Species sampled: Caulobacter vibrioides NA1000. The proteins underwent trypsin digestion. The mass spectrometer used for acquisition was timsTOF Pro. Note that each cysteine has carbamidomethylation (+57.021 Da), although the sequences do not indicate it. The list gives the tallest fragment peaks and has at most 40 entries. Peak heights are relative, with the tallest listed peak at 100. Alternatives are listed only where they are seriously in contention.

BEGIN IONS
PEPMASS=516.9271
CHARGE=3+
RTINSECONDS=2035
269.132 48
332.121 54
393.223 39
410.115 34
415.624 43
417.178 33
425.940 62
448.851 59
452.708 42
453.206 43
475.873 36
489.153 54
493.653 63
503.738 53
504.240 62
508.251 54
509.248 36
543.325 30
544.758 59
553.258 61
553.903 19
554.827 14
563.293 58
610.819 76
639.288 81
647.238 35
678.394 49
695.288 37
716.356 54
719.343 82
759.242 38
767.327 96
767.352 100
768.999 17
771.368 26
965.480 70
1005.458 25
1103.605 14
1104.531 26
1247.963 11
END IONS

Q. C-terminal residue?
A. Arginine, written R.

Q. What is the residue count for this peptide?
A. 13 residues long.

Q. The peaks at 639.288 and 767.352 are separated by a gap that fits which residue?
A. Difference 128.064, in line with glutamine (Q) (residue mass 128.059).

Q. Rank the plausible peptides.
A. TMVIVTHQMDFAR
P(correct): 0.99

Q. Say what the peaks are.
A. 767.352 (y6) | 639.288 (y5) | 508.251 (y4) | 453.206 (y7(2+) 13C) | 452.708 (y7(2+)) | 393.223 (y3) | 1104.531 (y9) | 1005.458 (y8)

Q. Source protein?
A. Cystine transport ATP-binding protein (CCNA_01506, A0A0H3C7I6), residues 190 to 202.